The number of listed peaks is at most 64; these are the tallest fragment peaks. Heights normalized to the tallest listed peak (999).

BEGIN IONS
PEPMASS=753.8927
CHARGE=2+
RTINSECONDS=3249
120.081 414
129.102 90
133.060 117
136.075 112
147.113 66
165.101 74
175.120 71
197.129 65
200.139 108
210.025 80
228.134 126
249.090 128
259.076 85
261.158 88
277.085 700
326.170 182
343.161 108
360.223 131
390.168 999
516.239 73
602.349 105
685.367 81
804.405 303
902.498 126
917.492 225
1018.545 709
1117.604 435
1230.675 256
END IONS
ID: M[Oxidation]ELVTISDIEAAAK
Probability correct: 0.99
Alternatives: none
PTMs: oxidation on M1 | Elemental formula: C64H111N15O24S | Theoretical neutral mass: 1505.7647 Da | Bond coverage: 8 of 13 | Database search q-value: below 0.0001 | Protein match: threonine ammonia-lyase (RAM_44045, A0A9R0UDT4) | Protein positions: 1-14 | Precursor neutral mass: 1505.771 Da | Order not shown by the fragments: M1-E2, S7-D8, I9-E10
What each peak is:
129.10	y1-H2O
147.11	y1
200.14	y2-H2O
249.09	a2
259.08	b2-H2O
277.09	b2
326.17	b3-CH4SO
343.16	internal-EAAA
360.22	y4
390.17	b3
602.35	y6
685.37	b6-H2O
804.41	y8
917.49	y9
1018.55	y10
1117.60	y11
1230.68	y12

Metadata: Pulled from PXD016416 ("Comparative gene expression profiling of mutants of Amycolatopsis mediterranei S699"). This sample is of Amycolatopsis mediterranei S699 origin. The sample was digested using trypsin. Tandem mass spectra were obtained on Q Exactive.